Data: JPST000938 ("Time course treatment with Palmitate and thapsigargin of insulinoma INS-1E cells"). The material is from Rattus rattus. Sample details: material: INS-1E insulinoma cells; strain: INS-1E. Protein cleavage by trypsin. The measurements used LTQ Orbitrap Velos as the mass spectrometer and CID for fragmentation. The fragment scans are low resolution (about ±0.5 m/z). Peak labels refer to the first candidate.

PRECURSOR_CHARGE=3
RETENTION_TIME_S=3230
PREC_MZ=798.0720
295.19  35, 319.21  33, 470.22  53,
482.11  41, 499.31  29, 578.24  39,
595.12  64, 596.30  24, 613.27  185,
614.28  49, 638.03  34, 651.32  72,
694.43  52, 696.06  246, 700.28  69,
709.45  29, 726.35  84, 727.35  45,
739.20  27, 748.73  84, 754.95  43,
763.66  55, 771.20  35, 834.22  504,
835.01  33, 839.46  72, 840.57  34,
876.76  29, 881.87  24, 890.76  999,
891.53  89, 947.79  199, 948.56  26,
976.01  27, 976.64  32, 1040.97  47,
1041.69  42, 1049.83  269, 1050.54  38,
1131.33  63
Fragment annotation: 295.19 (y2), 499.31 (y4), 613.27 (y5), 614.28 (y5 isotope), 696.06 (b10^2+), 726.35 (y6), 727.35 (y6 isotope), 834.22 (b12^2+), 839.46 (y7), 840.57 (y7 isotope), 890.76 (b13^2+), 947.79 (b14^2+), 976.01 (b15^2+), 1041.69 (b7-H2O), 1049.83 (b16^2+), 1131.33 (b17^2+)
Suggested sequence: (+304.21)-ARPITSEESDYLINGM(+15.99)YL
How sure: 99%
Modified residues: an iTRAQ 8-plex tag on the N-terminus and oxidation on M16
Error: +0.3 ppm
Explained intensity: 73%
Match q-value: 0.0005
Order taken from the database: A1-D10